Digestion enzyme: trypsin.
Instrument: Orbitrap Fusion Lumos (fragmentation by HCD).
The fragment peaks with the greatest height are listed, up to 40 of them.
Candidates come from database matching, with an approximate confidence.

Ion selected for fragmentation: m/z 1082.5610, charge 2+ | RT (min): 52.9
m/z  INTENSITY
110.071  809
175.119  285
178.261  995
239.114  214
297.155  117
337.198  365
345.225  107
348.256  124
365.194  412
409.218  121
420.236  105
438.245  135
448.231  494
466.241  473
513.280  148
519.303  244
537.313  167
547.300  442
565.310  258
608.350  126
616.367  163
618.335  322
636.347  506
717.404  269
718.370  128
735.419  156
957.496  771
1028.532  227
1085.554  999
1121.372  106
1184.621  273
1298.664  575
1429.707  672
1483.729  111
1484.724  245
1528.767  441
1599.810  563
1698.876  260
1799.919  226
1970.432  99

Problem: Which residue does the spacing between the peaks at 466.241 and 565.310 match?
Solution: The two peaks differ by 99.069; this matches valine (V), residue mass 99.068.

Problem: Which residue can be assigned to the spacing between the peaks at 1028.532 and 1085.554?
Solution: For a gap of 57.022, the match is glycine (G), with residue mass 57.021.

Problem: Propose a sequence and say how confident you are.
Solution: {"GGLHTVAVMNVGAPAAGMNAAVR": "99%"}

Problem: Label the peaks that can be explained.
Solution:
imm(H)	110.071
y1	175.119
internal-HT	239.114
internal-GAPA	297.155
a4	337.198
y3	345.225
b4	365.194
internal-GLHT	409.218
a5	438.245
b5-H2O	448.231
b5	466.241
y5-NH3	513.280
a6	537.313
b6-H2O	547.300
b6	565.310
a7	608.350
b7-H2O	618.335
b7	636.347
b8-H2O	717.404
y7	718.370
b8	735.419
y10	957.496
y11	1028.532
y12	1085.554
y13	1184.621
y14	1298.664
y15	1429.707
y16	1528.767
y17	1599.810
y18	1698.876
y19	1799.919

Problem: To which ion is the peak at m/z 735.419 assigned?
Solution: m/z 735.419 represents b8, namely the first 8 residues (GGLHTVAV), charge 1+.

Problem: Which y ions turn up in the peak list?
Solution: y1, y3, y7, y10, y11, y12, y13, y14, y15, y16, y17, y18 and y19.

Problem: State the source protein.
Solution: ATP-dependent 6-phosphofructokinase, muscle type (Pfkm, P47857), residues 398 to 420.

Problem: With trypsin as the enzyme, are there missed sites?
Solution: No missed cleavages.